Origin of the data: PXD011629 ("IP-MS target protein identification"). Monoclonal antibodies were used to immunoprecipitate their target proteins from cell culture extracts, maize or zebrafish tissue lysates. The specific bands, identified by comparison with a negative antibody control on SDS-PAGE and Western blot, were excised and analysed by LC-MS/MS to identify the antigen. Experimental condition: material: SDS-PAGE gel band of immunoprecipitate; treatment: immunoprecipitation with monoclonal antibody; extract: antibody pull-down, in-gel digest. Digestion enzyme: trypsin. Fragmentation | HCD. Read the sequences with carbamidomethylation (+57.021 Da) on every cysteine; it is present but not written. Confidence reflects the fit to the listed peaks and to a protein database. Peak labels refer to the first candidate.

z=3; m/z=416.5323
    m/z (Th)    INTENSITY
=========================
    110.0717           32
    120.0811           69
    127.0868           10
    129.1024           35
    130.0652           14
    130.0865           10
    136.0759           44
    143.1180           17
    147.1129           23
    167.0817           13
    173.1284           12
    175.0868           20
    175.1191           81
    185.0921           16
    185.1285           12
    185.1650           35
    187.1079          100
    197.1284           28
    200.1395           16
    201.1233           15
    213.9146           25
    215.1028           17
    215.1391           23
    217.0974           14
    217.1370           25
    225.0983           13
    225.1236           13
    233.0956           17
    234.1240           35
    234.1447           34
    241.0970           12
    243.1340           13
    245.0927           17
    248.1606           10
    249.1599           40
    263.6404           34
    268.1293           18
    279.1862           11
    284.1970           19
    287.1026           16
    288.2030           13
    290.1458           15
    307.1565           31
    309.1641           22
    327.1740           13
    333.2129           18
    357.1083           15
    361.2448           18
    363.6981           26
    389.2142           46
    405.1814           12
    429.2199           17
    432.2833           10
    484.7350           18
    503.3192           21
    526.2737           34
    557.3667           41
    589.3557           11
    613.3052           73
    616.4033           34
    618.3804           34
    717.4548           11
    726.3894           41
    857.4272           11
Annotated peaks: 175.1191: y1; 290.1458: y2; 389.2142: y3; 526.2737: y4; 263.6404: y4^2+; 613.3052: y5; 307.1565: y5^2+; 726.3894: y6; 363.6981: y6^2+; 857.4272: y7; 429.2199: y7^2+; 484.7350: y8-H2O^2+; 245.0927: b2-NH3; 234.1240: a2; 110.0717: H immonium; 120.0811: F immonium
Proposed peptide: NFEMLSHVDR
Probability: 99%
Other contenders: none
Modified residues: none | Molecular formula: C53H82N16O17S | Monoisotopic mass: 1246.5765 Da | Precursor error: -1.1 ppm | Backbone bonds with an ion: 7 of 9 | Species: Homo sapiens | Measured neutral mass: 1246.575 Da